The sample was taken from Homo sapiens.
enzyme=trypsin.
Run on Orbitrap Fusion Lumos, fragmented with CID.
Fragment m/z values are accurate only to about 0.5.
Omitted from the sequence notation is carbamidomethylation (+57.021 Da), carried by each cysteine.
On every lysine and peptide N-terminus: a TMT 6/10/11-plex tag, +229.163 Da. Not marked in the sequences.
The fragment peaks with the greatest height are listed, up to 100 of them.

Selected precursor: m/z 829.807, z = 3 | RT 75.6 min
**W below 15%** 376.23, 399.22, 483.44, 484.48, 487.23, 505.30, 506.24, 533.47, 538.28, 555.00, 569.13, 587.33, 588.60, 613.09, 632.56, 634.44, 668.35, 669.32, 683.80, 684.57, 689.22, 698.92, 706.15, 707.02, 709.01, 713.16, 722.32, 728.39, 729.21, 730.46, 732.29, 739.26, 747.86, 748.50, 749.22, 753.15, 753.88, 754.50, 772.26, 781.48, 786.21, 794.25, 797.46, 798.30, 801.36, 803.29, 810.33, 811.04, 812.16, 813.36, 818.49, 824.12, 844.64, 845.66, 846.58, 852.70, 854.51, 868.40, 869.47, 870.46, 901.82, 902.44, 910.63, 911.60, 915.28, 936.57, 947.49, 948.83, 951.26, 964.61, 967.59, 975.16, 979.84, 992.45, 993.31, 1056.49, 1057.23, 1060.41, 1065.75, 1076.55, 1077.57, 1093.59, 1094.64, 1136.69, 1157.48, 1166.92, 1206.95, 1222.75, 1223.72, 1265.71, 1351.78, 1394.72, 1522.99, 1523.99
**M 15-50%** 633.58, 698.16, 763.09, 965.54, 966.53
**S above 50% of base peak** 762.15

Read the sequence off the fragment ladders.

A neutral mass of 2486.399 Da follows from the precursor at m/z 829.807 with charge 3+.

The y-ion series, read from the C-terminus, with a start of 19.018 (water plus a proton):
y1 376.23: +357.21 = K(+229.16)
y2 505.30: +129.07 = E
y3 668.35: +163.05 = Y
y4 781.48: +113.13 = L/I
y5 868.40: +86.92 = S
y6 965.54: +97.14 = P
y7 1093.59: +128.05 = Q
Final y -> MH+: 1393.82 = unidentified residues

b series, read from the N-terminus, starting from a proton (1.007):
b1 587.33: +586.32 = K(+229.16) with the terminal +229.16
b2 684.57: +97.24 = P
b(n) 1136.69: +452.12 = unidentified residues
b(n) 1265.71: +129.02 = E
b(n) 1394.72: +129.01 = E

Combined: KP<gap 452.12>EEQPSLYEK. These steps give only the mass of each gap. L is written for L/I.

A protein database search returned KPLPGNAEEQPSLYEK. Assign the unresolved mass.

- LPGNA: calculated 452.238, observed 452.12
The whole peptide comes to 2486.399 Da, against 2486.399 measured.

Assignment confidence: confident
Explained peaks:
b(10)²⁺ 762.15
y(6) 965.54
b(9)²⁺ 698.16
y(6) M+1 966.53
b(8)²⁺ 633.58
y(3) 668.35
y(6)²⁺ 483.44
b(14)²⁺ 992.45
b(3) or y(12)²⁺ 797.46
b(1) 587.33
b(13)²⁺ 910.63
y(2) 505.30
parent-H2O³⁺ 824.12
y(3) M+1 669.32
y(5) 868.40
y(4) 781.48
y(1) 376.23
y(7) 1093.59
y(7)-NH3 1076.55
b(2) 684.57
y(7) M+1 1094.64
b(9) 1394.72
y(2) M+1 506.24
y(6)-H2O 947.49
b(7) 1136.69
b(8) 1265.71
y(5) M+1 869.47